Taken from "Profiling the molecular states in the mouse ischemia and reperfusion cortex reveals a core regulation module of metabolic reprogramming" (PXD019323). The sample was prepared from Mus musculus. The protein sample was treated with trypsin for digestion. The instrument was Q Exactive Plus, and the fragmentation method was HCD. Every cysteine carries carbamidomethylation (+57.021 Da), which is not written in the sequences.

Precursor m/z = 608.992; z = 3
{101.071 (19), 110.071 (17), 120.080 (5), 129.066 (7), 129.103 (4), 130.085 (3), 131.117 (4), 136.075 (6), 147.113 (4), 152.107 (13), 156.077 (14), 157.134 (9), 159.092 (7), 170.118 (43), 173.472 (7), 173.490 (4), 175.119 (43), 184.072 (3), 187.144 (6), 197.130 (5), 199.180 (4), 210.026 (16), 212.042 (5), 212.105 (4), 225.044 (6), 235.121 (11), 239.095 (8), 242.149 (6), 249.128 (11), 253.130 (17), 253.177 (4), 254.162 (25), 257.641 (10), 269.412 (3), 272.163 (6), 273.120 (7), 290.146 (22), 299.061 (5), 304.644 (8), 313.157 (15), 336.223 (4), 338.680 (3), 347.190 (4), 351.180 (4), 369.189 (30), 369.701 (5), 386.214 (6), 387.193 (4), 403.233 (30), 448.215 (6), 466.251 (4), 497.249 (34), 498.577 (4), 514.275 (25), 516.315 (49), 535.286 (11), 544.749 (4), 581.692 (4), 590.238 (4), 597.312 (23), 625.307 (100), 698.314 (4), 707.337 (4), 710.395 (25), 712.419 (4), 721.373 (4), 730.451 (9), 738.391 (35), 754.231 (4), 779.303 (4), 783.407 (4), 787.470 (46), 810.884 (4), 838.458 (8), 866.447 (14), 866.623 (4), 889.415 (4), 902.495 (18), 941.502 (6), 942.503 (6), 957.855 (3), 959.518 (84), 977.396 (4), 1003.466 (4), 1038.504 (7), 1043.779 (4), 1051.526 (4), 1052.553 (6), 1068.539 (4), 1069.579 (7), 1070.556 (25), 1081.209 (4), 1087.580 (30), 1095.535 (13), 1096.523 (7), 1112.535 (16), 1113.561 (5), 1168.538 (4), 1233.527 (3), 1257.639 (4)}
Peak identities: 625.307: b_5 | 959.518: y_8 | 516.315: y_4 | 787.470: y_6 | 175.119: y_1 | 738.391: b_6 | 497.249: b_4 | 369.189: b_3 | 1087.580: y_9 | 403.233: y_3 | 254.162: b_2 | 1070.556: y_9-NH3 | 710.395: a_6 | 597.312: a_5 | 290.146: y_2 | 101.071: immonium Q | 902.495: y_7 | 313.157: b_5^2 | 866.447: b_7 | 249.128: b_4^2 | 535.286: y_9-H2O^2 | 730.451: y_5 | 304.644: b_5-NH3^2 | 838.458: a_7 | 273.120: y_2-NH3 | 1038.504: b_9 | 942.503: y_8-H2O M+1 | 272.163: int. GK[hydroxyisobutyryl] | 242.149: int. QL | 941.502: y_8-H2O | 369.701: b_6^2 | 351.180: b_3-H2O
Proposed peptide: RPDQQLQGDGK[hydroxyisobutyryl]LIDR
Assignment confidence: fairly confident
Also possible: nothing close
Modifications: hydroxyisobutyrylation on K11
Elemental formula: C76H129N25O27
Bonds covered: 13 of 14
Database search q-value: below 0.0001
Order taken from the database: R1-P2